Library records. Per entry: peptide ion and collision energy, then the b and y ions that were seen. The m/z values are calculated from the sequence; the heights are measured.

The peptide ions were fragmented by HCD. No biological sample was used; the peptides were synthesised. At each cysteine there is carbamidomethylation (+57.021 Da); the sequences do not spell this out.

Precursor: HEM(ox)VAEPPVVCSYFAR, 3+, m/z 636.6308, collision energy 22
(175.119 3.0) <y1>
(357.150 3.0) <b6++>
(393.224 5.0) <y3>
(402.179 11.0) <y6++>
(405.676 27.0) <b7++>
(451.713 17.0) <y7++>
(454.203 16.0) <b8++>
(503.737 12.0) <b9++>
(513.213 3.0) <b4>
(549.774 8.0) <y9++>
(553.271 11.0) <b10++>
(556.288 10.0) <y4>
(584.250 8.0) <b5>
(598.300 100.0) <y10++>
(643.320 23.0) <y5>
(713.292 85.0) <b6>
(803.350 47.0) <y6>
(810.345 9.0) <b7>
(902.419 32.0) <y7>
(1001.487 8.0) <y8>
(1006.466 28.0) <b9>
(1098.540 16.0) <y9>
(1105.535 8.0) <b10>

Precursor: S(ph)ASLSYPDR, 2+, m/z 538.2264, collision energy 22
(175.119 6.0) <y1>
(239.043 13.0) <b2>
(326.075 22.0) <b3>
(387.199 47.0) <y3>
(419.209 3.0) <y7++>
(439.159 3.0) <b4>
(526.191 6.0) <b5>
(550.262 41.0) <y4>
(637.294 100.0) <y5>
(750.378 40.0) <y6>
(837.410 22.0) <y7>

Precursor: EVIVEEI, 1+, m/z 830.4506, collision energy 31
(132.102 10.0) <y1>
(229.118 100.0) <b2>
(261.145 7.0) <y2>
(342.202 78.0) <b3>
(390.187 4.0) <y3>
(441.271 13.0) <b4>
(489.255 4.0) <y4>
(570.313 6.0) <b5>
(699.356 2.0) <b6>

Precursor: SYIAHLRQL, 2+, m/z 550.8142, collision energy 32
(251.103 55.0) <b2>
(260.160 1.0) <y2>
(333.706 29.0) <y5++>
(364.187 17.0) <b3>
(369.224 27.0) <y6++>
(416.262 16.0) <y3>
(421.238 4.0) <b7++>
(425.767 25.0) <y7++>
(435.224 3.0) <b4>
(485.267 5.0) <b8++>
(507.298 8.0) <y8++>
(529.346 33.0) <y4>
(572.283 5.0) <b5>
(666.405 60.0) <y5>
(685.367 3.0) <b6>
(737.442 100.0) <y6>
(841.468 3.0) <b7>
(850.526 44.0) <y7>